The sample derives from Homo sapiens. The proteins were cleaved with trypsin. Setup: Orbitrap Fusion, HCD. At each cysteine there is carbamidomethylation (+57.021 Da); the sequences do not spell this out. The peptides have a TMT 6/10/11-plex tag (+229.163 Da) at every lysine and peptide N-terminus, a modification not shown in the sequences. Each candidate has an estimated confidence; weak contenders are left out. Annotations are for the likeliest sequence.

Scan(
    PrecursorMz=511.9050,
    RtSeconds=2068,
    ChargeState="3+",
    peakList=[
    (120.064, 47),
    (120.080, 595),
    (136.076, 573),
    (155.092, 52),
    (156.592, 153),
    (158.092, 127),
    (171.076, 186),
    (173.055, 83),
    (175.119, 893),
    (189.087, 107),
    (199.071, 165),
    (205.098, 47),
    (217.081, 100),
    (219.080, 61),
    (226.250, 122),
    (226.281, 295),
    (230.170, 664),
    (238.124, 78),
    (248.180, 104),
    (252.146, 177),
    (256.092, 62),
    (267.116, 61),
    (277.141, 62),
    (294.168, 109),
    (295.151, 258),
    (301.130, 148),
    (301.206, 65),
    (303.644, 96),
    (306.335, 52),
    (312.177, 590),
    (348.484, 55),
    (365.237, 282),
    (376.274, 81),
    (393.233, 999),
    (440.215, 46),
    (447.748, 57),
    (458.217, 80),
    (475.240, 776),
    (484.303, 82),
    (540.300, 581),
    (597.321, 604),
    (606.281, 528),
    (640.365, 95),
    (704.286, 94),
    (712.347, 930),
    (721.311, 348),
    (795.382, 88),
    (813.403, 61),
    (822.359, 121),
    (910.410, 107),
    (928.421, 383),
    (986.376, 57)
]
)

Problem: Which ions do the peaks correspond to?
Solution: 175.119 y1 +R; 312.177 y2 +H; 156.592 y2++; 475.240 y3 +Y; 238.124 y3++; 606.281 y4 +M; 303.644 y4++; 721.311 y5 +D; 822.359 y6 +T; 393.233 b1 +Y; 540.300 b2 +F; 597.321 b3 +G; 712.347 b4 +D; 813.403 b5 +T; 928.421 b6 +D; 158.092 y1-NH3; 294.168 y2-H2O; 295.151 y2-NH3; 458.217 y3-NH3; 704.286 y5-NH3; 795.382 b5-H2O; 910.410 b6-H2O; 365.237 a1; 173.055 internal GD; 189.087 internal DT-CO; 199.071 internal DT-H2O; 205.098 internal FG; 217.081 internal DT; 301.130 internal YH; 120.080 F immonium; 136.076 Y immonium; 230.170 whole tag

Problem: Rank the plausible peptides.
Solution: YFGDTDMYHR
Confidence in the match: 99%

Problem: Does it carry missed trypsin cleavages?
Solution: Missed cleavages: none.

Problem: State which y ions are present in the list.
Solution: y1, y2, y3, y4, y5 and y6.

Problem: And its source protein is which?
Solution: DnaJ homolog subfamily B member 12 (DNAJB12, Q9NXW2), residues 345 to 354.

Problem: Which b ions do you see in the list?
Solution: b1, b2, b3, b4, b5 and b6.